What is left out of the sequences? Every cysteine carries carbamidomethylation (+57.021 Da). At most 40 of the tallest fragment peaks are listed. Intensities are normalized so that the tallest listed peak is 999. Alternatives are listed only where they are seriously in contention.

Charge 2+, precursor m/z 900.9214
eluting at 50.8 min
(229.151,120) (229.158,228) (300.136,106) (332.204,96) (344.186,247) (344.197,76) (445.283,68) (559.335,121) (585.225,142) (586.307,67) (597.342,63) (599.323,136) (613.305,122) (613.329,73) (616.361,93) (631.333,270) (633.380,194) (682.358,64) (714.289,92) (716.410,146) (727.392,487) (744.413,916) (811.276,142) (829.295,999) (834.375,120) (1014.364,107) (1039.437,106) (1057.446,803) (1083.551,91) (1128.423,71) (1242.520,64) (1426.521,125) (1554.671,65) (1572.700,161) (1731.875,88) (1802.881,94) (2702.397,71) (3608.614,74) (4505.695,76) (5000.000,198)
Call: LFALNGQPNEEDEDPL, 0.90
Mods: none; Chemical formula: C78H117N19O30; Explained intensity: 50%; Backbone bonds with an ion: 6 of 15
Identified fragments: [(229.158, "y2"), (300.136, "int. NGQ"), (332.204, "b3"), (344.186, "y3"), (445.283, "b4"), (559.335, "b5"), (585.225, "int. PNEED"), (599.323, "b6-NH3"), (727.392, "b7-NH3"), (744.413, "b7"), (1039.437, "y9-H2O"), (1057.446, "y9"), (1242.520, "y11"), (1572.700, "b14")]

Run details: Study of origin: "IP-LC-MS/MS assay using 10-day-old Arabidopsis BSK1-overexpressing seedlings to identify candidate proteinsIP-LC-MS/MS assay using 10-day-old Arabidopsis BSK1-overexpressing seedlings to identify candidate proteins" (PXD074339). Organism of origin: Arabidopsis thaliana. Recorded for this sample: material: seedlings; time: 10 days; extract: anti-GFP immunoprecipitation. Proteolytic enzyme: trypsin. Which instrument and fragmentation? timsTOF Pro and CID.